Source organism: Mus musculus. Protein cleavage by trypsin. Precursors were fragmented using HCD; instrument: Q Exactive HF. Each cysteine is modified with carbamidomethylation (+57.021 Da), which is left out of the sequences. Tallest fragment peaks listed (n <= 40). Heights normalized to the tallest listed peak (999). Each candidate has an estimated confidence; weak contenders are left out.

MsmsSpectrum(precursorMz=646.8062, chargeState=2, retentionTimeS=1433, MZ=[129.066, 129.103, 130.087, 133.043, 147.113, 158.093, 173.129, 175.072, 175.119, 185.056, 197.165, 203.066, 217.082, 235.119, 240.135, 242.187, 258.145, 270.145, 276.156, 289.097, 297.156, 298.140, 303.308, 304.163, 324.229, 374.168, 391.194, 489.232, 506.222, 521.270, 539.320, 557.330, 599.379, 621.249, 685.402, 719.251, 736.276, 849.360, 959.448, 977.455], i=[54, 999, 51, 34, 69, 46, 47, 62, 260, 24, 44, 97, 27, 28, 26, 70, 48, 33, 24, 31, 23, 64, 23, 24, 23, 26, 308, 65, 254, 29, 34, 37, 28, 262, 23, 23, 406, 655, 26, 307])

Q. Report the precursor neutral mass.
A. First m/z − 1.00728, then × 2: 1291.598 Da.

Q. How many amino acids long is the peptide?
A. Peptide length = 11 residues.

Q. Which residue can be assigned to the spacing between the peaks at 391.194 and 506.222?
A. The spacing comes out at 115.028. That corresponds to aspartate (D), residue mass 115.027.

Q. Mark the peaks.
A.
* 175.12 = y1 +R
* 304.16 = y2 +E
* 391.19 = y3 +S
* 506.22 = y4 +D
* 621.25 = y5 +D
* 736.28 = y6 +D
* 849.36 = y7 +L
* 977.46 = y8 +K
* 489.23 = y8^2+
* 203.07 = b2 +DS
* 557.33 = b5 +IKL
* 158.09 = y1-NH3
* 374.17 = y3-NH3
* 719.25 = y6-NH3
* 959.45 = y8-H2O
* 185.06 = b2-H2O
* 298.14 = b3-H2O
* 539.32 = b5-H2O
* 175.07 = a2
* 217.08 = internal SE
* 242.19 = internal IK

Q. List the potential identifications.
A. DSIKLDDDSER
Assignment confidence: high

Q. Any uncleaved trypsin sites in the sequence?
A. The number of missed sites is 1: after K4.

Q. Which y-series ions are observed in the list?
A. y1, y2, y3, y4, y5, y6, y7 and y8.

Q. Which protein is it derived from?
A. Cullin-associated NEDD8-dissociated protein 1 (Cand1, Q6ZQ38), residues 37 to 47.

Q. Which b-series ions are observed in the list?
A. b2 and b5.